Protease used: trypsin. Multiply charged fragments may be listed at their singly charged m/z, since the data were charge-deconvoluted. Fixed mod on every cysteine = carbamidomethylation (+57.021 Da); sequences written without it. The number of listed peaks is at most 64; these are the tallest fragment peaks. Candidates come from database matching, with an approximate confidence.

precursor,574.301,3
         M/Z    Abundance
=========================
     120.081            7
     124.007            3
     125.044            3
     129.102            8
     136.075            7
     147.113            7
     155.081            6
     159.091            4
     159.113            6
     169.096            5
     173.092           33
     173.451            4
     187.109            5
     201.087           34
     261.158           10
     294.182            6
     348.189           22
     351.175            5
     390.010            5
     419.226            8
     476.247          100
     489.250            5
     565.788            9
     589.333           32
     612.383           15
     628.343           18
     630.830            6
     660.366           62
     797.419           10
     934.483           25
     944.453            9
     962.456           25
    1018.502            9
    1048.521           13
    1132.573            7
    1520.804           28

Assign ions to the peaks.
  147.113 y(1) +K
  261.158 y(3) +GG
  348.189 y(4) +S
  419.226 y(5) +A
  476.247 y(6) +G
  589.333 y(7) +I
  660.366 y(8) +A
  1018.502 y(12)
  630.830 y(14)^2 +NK
  1520.804 y(16) +LF
  201.087 b(2) +AE
  962.456 b(9)
  1132.573 b(11) +VA
  129.102 y(1)-H2O
  187.109 y(2)-NH3
  944.453 b(9)-H2O
  173.092 a(2)
  120.081 immonium F

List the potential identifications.
AELFNKGDSVAIGASGGK
Confidence: 99%